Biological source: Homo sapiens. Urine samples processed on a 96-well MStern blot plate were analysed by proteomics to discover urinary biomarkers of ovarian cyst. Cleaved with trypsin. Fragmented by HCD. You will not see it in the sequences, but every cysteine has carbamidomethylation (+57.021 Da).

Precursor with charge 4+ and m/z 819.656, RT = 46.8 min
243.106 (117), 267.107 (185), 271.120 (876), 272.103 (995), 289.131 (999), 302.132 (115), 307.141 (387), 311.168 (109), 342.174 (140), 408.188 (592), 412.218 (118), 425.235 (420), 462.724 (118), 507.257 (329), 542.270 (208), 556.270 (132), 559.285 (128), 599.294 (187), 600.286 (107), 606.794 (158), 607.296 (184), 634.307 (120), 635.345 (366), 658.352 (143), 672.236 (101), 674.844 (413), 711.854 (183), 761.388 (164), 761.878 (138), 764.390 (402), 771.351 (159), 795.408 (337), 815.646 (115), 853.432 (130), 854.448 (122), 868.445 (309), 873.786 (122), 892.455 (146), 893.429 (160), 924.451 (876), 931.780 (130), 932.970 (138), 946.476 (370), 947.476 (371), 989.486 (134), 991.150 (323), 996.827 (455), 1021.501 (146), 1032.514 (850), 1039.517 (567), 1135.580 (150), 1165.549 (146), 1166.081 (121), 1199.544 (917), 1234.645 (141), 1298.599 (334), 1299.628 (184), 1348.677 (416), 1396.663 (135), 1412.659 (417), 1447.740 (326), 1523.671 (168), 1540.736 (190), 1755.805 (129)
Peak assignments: 243.11 QN internal | 267.11 HE internal | 271.12 b2-18 | 272.10 b2-17 | 289.13 b2 | 307.14 y2 | 311.17 PVN internal | 342.17 VQN internal | 408.19 y3 | 412.22 PVNT internal | 425.24 PLVD internal | 507.26 y4 | 542.27 b9(2+) | 559.29 PVNTF internal | 599.29 b5 | 600.29 y9(2+) | 606.79 b10(2+) | 607.30 b10(2+) M+1 | 635.35 y5 | 658.35 PVNTFV internal | 711.85 b12(2+) | 761.39 b13(2+) | 764.39 y6 | 868.45 b15(2+) | 892.46 y7 | 946.48 b8 | 947.48 b8 M+1 | 989.49 b17(2+) | 1021.50 y8-18 | 1032.51 y17(2+) | 1039.52 y8 | 1165.55 y19(2+) | 1199.54 y9 | 1298.60 y10 | 1412.66 y11 | 1523.67 y12-17 | 1540.74 y12
Possible peptides:
1. CKPVNTFVHEPLVDVQNVCFQEKVTCK	99%
Theoretical neutral mass: 3274.5937 Da
Explained intensity: 68%
Bond coverage: 18 of 26
Source protein: Ribonuclease pancreatic (RNASE1, P07998)
Residues: 68-94
Protein's organism: Homo sapiens
Measured neutral mass: 3274.595 Da
Stretches of unproven order: C1-K2, P3-N5, T6-V8, P11-L12, D14-V15, C26-K27